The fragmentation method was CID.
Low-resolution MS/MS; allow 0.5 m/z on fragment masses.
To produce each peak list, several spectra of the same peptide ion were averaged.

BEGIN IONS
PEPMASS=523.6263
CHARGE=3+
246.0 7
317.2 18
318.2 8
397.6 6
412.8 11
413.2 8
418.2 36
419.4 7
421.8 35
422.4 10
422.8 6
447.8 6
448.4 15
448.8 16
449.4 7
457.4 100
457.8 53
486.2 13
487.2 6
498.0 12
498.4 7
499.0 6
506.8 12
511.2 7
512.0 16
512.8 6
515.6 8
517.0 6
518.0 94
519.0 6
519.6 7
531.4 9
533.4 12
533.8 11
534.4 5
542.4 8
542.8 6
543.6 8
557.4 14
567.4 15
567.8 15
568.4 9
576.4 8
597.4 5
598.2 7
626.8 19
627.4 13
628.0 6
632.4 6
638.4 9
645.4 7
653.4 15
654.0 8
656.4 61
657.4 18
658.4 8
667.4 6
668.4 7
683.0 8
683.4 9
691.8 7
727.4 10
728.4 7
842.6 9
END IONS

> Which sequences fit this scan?
GEADLAVAPLTLTAAR
Certainty: near certain, 99%
Alternative assignments: none

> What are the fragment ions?
ion	m/z
y9++	457.4
p-H2O+++	518.0
y13++ or b7+	656.4
y4+	418.2
y8++	421.8
b13++	626.8
y3+	317.2
b12-H2O++	567.4
y9-H2O++	448.4
b14-H2O++	653.4
b6+	557.4
b5+	486.2
y10-H2O++	498.0
y10++	506.8
b9++ or y8-H2O++	412.8
b8+	727.4
b7-H2O+	638.4
y8+	842.6
y5+	531.4
b12++	576.4
y11++	542.4
y4+ iso1	419.4
y6+	632.4

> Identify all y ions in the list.
y3, y4, y5, y6, y8, y9, y10 and y11.